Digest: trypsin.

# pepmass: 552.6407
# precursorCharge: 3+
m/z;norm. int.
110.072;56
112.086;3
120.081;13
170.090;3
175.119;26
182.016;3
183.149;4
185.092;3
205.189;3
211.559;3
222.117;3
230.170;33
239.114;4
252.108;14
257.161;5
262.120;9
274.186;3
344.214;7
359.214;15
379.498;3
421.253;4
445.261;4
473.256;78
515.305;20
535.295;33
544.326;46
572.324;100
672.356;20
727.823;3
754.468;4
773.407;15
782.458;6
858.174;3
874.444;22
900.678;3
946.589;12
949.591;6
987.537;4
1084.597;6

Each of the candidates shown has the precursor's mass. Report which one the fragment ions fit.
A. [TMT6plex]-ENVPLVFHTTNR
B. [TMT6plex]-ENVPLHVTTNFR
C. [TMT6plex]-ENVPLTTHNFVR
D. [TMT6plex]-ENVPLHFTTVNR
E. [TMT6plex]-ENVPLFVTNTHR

Answer C: [TMT6plex]-ENVPLTTHNFVR. In terms of matched b and y ions, the counts are 8 for A, 8 for B, 13 for C, 8 for D and 8 for E.

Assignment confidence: confident
Peak labels: {"Imm-H": 110.072, "Imm-R-NH3": 112.086, "Imm-F": 120.081, "y1": 175.119, "whole tag": 230.170, "int(TH)": 239.114, "int(HN)": 252.108, "y2-NH3": 257.161, "int(NF)": 262.120, "y2": 274.186, "b1": 359.214, "y3": 421.253, "a2": 445.261, "b2": 473.256, "y4": 535.295, "a3": 544.326, "b3": 572.324, "y5": 672.356, "a5": 754.468, "y6": 773.407, "b5": 782.458, "y7": 874.444, "y8": 987.537, "y9": 1084.597}